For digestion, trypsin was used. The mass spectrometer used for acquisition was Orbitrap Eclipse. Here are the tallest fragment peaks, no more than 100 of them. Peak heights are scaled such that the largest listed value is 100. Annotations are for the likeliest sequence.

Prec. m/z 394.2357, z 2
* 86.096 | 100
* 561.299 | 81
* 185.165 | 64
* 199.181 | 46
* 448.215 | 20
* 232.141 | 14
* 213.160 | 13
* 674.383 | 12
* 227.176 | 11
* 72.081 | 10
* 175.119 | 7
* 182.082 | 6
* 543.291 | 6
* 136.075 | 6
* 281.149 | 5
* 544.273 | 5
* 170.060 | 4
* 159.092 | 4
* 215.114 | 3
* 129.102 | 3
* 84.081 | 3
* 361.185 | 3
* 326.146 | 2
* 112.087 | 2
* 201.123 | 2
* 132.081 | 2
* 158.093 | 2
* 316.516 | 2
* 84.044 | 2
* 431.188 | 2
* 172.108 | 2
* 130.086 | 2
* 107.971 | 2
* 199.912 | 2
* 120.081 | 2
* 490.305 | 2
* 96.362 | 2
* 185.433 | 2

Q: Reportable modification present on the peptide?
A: No, nothing to report.

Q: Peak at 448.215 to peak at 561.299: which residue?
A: Peak-to-peak difference 113.084; matches leucine or isoleucine (L/I), residue mass 113.084.

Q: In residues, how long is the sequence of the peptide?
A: Number of residues: 7.

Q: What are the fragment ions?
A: 84.044 immonium E-H2O; 86.096 immonium L/I; 112.087 immonium R-NH3; 158.093 y1-NH3; 175.119 y1; 199.181 a2; 201.123 int. LS; 215.114 y2-NH3; 227.176 b2; 232.141 y2; 361.185 y3; 431.188 y4-NH3; 448.215 y4; 543.291 y5-H2O; 544.273 y5-NH3; 561.299 y5; 674.383 y6

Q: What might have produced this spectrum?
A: LILSEGR
Probability correct: 0.99
Alternatives: none

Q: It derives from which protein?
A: Serine/threonine specific protein phosphatase (TGME49_304955, S8G6N7), residues 2583 to 2589.

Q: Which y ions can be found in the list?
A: y1, y2, y3, y4, y5 and y6.

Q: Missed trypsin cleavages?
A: Zero.

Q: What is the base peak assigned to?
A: Peak at m/z 86.096, assigned immonium L/I: the immonium ion of leucine or isoleucine.